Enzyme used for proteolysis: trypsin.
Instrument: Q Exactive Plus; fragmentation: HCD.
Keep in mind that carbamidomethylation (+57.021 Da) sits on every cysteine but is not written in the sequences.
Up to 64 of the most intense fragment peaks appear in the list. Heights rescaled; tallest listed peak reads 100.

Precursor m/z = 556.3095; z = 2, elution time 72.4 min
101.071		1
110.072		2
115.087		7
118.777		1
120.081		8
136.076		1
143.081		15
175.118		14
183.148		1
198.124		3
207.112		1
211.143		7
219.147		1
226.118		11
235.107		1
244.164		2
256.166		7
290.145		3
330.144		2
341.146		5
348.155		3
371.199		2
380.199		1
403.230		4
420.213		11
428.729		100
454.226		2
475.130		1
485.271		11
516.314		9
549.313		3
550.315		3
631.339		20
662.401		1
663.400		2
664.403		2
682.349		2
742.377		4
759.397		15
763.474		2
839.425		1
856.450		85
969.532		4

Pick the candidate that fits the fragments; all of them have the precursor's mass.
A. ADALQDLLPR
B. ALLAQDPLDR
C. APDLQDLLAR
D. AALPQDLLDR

D fits best. The b and y ion matches total 2 for A, 3 for B, 1 for C and 13 for D.

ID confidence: secure
Fragment matches: 175.118: y1, 290.145: y2, 403.230: y3, 516.314: y4, 631.339: y5, 759.397: y6, 380.199: y6++, 856.450: y7, 428.729: y7++, 969.532: y8, 485.271: y8++, 143.081: b2, 256.166: b3, 742.377: y6-NH3, 371.199: y6-H2O++, 839.425: y7-NH3, 420.213: y7-NH3++, 115.087: a2, 183.148: internal-LP-CO, 198.124: internal-PQ-CO, 211.143: internal-LP, 226.118: internal-PQ, 341.146: internal-PQD, 454.226: internal-LPQD, 101.071: immonium Q